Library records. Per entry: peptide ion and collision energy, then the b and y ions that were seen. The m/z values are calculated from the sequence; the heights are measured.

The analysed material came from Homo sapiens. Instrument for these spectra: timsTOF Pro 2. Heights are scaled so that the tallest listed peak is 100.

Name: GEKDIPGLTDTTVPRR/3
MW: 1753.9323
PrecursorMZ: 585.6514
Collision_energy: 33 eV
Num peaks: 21
315.166 23 b3
331.220 2 y2
365.222 27 y6(2+)
428.273 20 y3
430.193 53 b4
543.277 11 b5
558.312 25 y10(2+)
606.838 100 y11(2+)
628.389 17 y5
640.330 14 b6
663.380 30 y12(2+)
697.352 17 b7
720.894 37 y13(2+)
729.437 32 y6
784.941 22 y14(2+)
810.436 19 b8
844.464 9 y7
911.483 16 b9
945.511 15 y8
1026.510 7 b10
1115.617 5 y10

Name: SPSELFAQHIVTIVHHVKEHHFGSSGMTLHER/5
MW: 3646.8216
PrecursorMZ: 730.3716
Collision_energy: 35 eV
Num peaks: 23
441.220 100 y3
499.241 28 b9(2+)
514.251 32 b5
554.305 19 y4
555.783 67 b10(2+)
611.288 64 y11(2+)
655.352 81 y5
655.841 60 b12(2+)
661.319 10 b6
712.383 83 b13(2+)
732.356 39 b7
748.347 75 y13(2+)
843.414 52 y7
860.415 39 b8
876.915 32 y15(2+)
926.450 64 y16(2+)
930.446 73 y8
994.979 59 y17(2+)
997.474 39 b9
1017.478 43 y9
1074.500 43 y10
1113.043 84 y19(2+)
1221.568 61 y11

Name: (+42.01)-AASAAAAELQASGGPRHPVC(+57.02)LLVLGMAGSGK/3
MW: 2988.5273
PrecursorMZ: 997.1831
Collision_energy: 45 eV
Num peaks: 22
272.124 38 b3
343.161 54 b4
414.198 58 b5
485.235 49 b6
550.265 53 y6
603.323 71 y12(2+)
607.287 64 y7
685.315 18 b8
769.913 67 y15(2+)
794.895 67 b17(2+)
798.399 30 b9
819.439 17 y9
997.027 7 y20(2+)
997.495 100 b11
1096.575 46 y22(2+)
1135.589 67 b23(2+)
1220.642 35 b25(2+)
1253.157 67 y25(2+)
1288.675 44 y26(2+)
1324.194 67 y27(2+)
1359.713 10 y28(2+)
1393.707 42 b29(2+)

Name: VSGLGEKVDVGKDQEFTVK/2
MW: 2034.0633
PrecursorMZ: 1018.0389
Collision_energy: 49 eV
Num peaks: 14
347.229 59 y3
494.297 54 y4
543.277 100 b6
671.372 63 b7
751.398 63 y6
770.441 97 b8
885.468 91 b9
984.536 89 b10
1051.542 46 y9
1150.610 63 y10
1265.637 50 y11
1284.679 60 b13
1492.801 90 y13
1688.849 38 b16

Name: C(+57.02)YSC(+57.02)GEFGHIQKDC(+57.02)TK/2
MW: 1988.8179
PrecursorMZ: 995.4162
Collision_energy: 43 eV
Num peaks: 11
408.191 100 y3
523.218 96 y4
571.164 87 b4
628.185 93 b5
651.313 96 y5
779.372 71 y6
904.296 68 b7
1029.515 96 y8
1211.461 33 b10
1419.669 92 y12
1666.731 85 y14

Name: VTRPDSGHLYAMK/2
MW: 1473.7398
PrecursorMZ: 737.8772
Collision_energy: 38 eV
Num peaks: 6
357.224 70 b3
569.304 86 b5
762.397 100 y6
963.501 87 b9
1126.564 70 b10
1197.601 81 b11

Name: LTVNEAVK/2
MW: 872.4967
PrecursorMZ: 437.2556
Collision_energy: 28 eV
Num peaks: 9
246.181 25 y2
317.218 40 y3
428.250 40 b4
446.261 36 y4
557.293 41 b5
560.304 49 y5
628.330 41 b6
659.372 100 y6
760.420 89 y7

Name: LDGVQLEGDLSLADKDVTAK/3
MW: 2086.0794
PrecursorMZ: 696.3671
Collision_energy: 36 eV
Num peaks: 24
319.198 48 y3
418.266 70 y4
480.772 81 y9(2+)
524.288 88 y10(2+)
533.293 85 y5
580.830 100 y11(2+)
661.388 57 y6
755.393 21 b7
776.415 69 y7
777.904 42 b15(2+)
812.415 47 b8
835.418 98 b16(2+)
847.452 21 y8
901.481 52 y17(2+)
927.442 65 b9
929.991 9 y18(2+)
960.536 66 y9
970.994 97 b19(2+)
987.505 88 y19(2+)
1040.526 33 b10
1047.568 40 y10
1127.558 44 b11
1240.642 55 b12
1311.679 35 b13

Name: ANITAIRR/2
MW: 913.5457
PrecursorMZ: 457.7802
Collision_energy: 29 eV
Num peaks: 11
299.171 48 b3
331.220 53 y2
400.219 31 b4
444.304 27 y3
471.256 19 b5
515.341 55 y4
584.340 10 b6
616.389 100 y5
729.473 5 y6
740.441 72 b7
843.516 17 y7

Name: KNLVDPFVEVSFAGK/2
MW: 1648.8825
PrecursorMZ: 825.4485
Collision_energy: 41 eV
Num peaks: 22
275.171 50 y3
356.229 53 b3
422.240 76 y4
455.298 65 b4
509.272 73 y5
570.325 100 b5
608.340 50 y6
667.377 60 b6
737.383 36 y7
814.446 46 b7
836.451 72 y8
913.514 14 b8
983.520 7 y9
1042.557 52 b9
1080.572 55 y10
1141.625 44 b10
1195.599 34 y11
1228.657 64 b11
1294.668 36 y12
1375.726 15 b12
1446.763 18 b13
1503.784 64 b14